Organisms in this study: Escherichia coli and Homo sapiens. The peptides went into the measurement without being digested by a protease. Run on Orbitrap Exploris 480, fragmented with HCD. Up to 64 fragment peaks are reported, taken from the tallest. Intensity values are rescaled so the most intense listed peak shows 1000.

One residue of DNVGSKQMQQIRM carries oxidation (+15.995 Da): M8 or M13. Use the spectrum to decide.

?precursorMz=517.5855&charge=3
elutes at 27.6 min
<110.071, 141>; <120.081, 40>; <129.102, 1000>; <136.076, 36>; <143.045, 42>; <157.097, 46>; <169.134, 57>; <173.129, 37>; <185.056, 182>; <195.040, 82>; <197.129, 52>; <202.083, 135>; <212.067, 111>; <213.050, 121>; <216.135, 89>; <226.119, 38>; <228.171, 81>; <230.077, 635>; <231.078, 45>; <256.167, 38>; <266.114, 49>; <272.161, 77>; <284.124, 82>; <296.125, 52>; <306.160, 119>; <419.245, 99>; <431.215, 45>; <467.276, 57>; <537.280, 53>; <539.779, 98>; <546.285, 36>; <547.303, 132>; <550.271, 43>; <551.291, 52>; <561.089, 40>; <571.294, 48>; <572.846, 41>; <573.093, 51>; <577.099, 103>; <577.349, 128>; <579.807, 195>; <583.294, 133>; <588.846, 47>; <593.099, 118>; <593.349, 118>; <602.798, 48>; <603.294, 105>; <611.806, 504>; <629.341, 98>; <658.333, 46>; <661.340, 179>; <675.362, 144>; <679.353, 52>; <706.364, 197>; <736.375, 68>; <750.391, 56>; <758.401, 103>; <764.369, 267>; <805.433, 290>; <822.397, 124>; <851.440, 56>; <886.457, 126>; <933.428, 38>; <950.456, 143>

The site turns out to be M8: DNVGSKQM[+15.9949]QQIRM. The evidence from y2+ at 306.160, y4+ at 547.303 and y5+ at 675.362 fits M8 and not M13.

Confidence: 99%
Marked peaks:
a2+: 202.083
b2-H2O+: 212.067
b2-NH3+: 213.050
b2+: 230.077
y2+: 306.160
y3+: 419.245
y8++: 539.779
y4+: 547.303
y10-CH4SO++: 579.807
y9++: 583.294
y10-H2O++: 602.798
y10-NH3++: 603.294
y10++: 611.806
y11-CH4SO++: 629.341
y5-NH3+: 658.333
y11++: 661.340
y5+: 675.362
y6-CH4SO+: 758.401
y6+: 822.397
y7-CH4SO+: 886.457
y7-NH3+: 933.428
y7+: 950.456